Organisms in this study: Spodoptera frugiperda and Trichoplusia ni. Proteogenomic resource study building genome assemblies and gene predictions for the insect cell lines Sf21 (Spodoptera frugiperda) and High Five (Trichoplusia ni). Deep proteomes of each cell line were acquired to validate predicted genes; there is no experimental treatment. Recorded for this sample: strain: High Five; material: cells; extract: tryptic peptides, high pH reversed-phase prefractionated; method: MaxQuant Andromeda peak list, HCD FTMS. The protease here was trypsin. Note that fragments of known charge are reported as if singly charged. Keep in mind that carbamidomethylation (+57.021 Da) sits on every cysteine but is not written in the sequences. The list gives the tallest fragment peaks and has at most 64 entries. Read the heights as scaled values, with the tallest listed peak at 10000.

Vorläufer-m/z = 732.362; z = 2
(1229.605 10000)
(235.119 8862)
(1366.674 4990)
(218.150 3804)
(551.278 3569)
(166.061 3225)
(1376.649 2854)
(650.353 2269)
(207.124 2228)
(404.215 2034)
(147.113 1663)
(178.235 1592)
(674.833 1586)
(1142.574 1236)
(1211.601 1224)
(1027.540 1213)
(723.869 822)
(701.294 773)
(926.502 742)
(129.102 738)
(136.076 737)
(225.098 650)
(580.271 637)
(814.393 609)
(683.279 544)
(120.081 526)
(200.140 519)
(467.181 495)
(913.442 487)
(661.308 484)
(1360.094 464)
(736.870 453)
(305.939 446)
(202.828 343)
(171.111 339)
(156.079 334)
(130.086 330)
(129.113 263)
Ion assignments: y1+ (147.113); y2+ (218.150); y4+ (404.215); y5+ (551.278); y6+ (650.353); y8+ (926.502); y9+ (1027.540); y10+ (1142.574); y11+ (1229.605); y12+ (1366.674); b2+ (235.119); b6+ (701.294); b8+ (913.442); y1-H2O+ (129.102); y1-NH3+ (130.086); y2-H2O+ (200.140); y11-H2O+ (1211.601); y12-H2O++ (674.833); b6-H2O+ (683.279); a2+ (207.124); int HS (225.098); int SDTY (467.181); F immonium (120.081); Y immonium (136.076)
Possible peptides: {"PHSDTYIVFGEAK": "99%"}
Mods: none
Formula: C67H98N16O21
Theoretical neutral mass: 1462.7092 Da
Intensity explained: 80%
Neutral mass: 1462.709 Da
Cleavage: one end was not made by the enzyme